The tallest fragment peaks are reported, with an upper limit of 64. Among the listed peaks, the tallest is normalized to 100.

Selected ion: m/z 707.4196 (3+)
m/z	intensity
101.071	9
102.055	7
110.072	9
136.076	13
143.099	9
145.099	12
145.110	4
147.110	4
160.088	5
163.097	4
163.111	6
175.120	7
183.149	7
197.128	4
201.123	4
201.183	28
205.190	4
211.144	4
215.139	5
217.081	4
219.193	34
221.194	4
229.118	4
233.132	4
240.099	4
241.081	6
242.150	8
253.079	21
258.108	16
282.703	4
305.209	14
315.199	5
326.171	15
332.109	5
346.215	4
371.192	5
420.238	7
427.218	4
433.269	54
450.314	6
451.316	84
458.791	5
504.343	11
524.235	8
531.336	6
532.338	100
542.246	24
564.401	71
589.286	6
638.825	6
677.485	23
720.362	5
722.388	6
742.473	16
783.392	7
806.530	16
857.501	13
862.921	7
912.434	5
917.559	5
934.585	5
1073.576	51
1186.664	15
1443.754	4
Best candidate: (+304.21)-QVPIDTDLQEIIK(+304.21)
Confidence: 99%
Other contenders: none found
Precursor mass error: +0.9 ppm | Intensity explained: 69% | Cleavages seen: 10 of 12 | Observed mass: 2119.237 Da | Order not shown by the fragments: P3-I4, T6-D7
What each peak is: 101.071 [immonium Q], 102.055 [immonium E], 183.149 [int PI-CO], 197.128 [int VP], 201.123 [int ID-CO], 211.144 [int PI], 217.081 [int DT], 229.118 [int ID], 240.099 [int QE-H2O], 242.150 [int LQ], 258.108 [int QE], 282.703 [y2++], 326.171 [int PID], 332.109 [int DTD], 371.192 [int LQE], 427.218 [int PIDT], 433.269 [b1], 451.316 [y1], 458.791 [y5-H2O++], 504.343 [a2], 532.338 [b2], 542.246 [int PIDTD], 564.401 [y2], 677.485 [y3], 742.473 [b4], 806.530 [y4], 857.501 [b5], 917.559 [y5-NH3], 934.585 [y5], 1073.576 [b7], 1186.664 [b8], 1443.754 [b10]

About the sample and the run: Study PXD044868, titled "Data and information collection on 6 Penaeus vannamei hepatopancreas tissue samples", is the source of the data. Material from Penaeus vannamei was analysed. Sample conditions: material: hepatopancreas; treatment: white spot syndrome virus infection; time: 12 h post infection. Proteins were cut into peptides with trypsin. MS instrument: Q Exactive HF.